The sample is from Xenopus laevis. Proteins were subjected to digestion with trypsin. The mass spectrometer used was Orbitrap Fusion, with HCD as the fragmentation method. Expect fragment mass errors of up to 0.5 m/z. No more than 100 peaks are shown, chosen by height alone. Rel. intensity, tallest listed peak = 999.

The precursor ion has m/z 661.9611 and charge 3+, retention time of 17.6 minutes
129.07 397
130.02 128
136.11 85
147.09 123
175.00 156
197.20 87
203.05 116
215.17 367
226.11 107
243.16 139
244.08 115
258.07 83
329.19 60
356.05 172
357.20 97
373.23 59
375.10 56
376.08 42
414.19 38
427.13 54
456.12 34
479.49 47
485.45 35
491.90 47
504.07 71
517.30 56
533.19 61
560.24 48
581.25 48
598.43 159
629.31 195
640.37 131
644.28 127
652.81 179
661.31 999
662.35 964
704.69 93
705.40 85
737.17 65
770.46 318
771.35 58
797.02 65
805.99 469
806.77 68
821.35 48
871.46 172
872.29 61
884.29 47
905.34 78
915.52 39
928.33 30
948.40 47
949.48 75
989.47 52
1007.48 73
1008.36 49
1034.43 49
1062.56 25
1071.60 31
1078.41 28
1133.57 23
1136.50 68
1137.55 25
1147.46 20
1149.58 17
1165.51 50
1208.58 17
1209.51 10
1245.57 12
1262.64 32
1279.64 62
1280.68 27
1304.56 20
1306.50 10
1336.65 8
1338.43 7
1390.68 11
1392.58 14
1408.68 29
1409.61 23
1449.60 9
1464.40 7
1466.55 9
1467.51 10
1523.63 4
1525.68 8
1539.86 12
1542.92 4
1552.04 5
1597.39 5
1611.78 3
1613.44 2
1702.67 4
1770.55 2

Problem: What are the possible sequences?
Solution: ELMAMENMEDKEEKEK
Posterior probability: 0.99

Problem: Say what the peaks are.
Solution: y13++ at 805.99, y1-H2O at 129.07, a2 at 215.17, y12++ at 770.46, b11-H2O++ at 652.81, y14++ at 871.46, b3-H2O at 356.05, b2 at 243.16, y10++ at 640.37, y5-H2O at 644.28, y1 at 147.09, y11++ at 704.69, b6 at 705.40, y2-H2O at 258.07, y7 at 905.34, y13-H2O++ at 797.02, y10 at 1279.64, y4 at 533.19, b4-H2O at 427.13, y9 at 1165.51, y8 at 1034.43, y10-NH3 at 1262.64, y15++ at 928.33, y11 at 1408.68, y10 iso1 at 1280.68, b9-NH3 at 1062.56, y11 iso1 at 1409.61, b11-H2O at 1304.56, y9-H2O at 1147.46, y12 at 1539.86, y11-H2O at 1390.68

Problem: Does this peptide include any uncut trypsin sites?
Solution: Missed sites: 2, after K11 and K14.

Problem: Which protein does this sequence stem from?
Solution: Ribonucleoside-diphosphate reductase (rrm1.S, A0A8J1MGU0), residues 761 to 776; the same sequence is also encoded elsewhere (other genes: 1).

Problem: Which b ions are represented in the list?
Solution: b2 and b6.

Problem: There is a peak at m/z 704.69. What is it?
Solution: m/z 704.69 is labelled y11++, which refers to the last 11 residues (ENMEDKEEKEK), charge 2+.